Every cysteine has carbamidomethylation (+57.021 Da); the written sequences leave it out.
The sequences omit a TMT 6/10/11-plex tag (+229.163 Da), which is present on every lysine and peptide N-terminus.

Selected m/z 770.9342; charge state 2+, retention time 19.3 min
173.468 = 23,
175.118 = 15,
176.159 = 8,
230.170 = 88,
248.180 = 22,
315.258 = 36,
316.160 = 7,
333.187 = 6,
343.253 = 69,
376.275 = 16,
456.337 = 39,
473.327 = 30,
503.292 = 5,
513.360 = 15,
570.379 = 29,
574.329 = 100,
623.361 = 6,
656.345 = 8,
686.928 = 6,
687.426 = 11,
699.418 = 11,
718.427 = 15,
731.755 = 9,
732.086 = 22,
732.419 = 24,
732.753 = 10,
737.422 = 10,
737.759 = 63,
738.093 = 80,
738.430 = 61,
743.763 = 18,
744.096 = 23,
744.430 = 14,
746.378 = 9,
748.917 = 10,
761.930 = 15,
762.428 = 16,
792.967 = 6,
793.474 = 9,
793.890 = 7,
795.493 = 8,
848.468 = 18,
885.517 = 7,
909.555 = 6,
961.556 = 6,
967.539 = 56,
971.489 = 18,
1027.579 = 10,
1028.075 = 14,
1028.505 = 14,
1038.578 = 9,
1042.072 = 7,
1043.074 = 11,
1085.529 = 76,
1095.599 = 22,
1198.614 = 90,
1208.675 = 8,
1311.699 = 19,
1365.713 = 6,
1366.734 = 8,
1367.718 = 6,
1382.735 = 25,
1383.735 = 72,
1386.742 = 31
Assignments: {"175.118": "y1 +R", "333.187": "y3 +TG", "503.292": "y5 +GL", "574.329": "y6 +A", "746.378": "y8 +GD", "971.489": "y10 +PQ", "1028.505": "y11 +G", "1085.529": "y12 +G", "1198.614": "y13 +I", "343.253": "b1 +I", "456.337": "b2 +I", "513.360": "b3 +G", "570.379": "b4 +G", "795.493": "b6 +PQ", "967.539": "b8 +GD", "1038.578": "b9 +A", "1095.599": "b10 +G", "1208.675": "b11 +L", "316.160": "y3-NH3", "315.258": "a1", "761.930": "p-H2O++", "230.170": "tag ion", "762.428": "p-H2O++ iso1"}
Matches:
1. IIGGPQGDAGLTGR (0.99)
Modified residues: only the fixed ones; Molecular formula: C63[13C]4H114N19[15N]O21; Theoretical neutral mass: 1539.8572 Da; Error: -2.2 ppm; Intensity explained: 50%; Source protein: S-adenosylmethionine synthase (CTHT_0009260, G0S098); Position in protein: 254-267; Protein's organism: Chaetomium thermophilum

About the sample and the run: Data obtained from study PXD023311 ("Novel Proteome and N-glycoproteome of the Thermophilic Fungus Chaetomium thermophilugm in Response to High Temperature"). Biological source: Thermochaetoides thermophila. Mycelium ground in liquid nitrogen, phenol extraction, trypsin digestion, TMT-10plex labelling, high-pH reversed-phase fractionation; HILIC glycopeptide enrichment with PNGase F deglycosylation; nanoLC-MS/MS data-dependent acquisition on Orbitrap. The digestion used trypsin. Measured on Q Exactive Plus (HCD).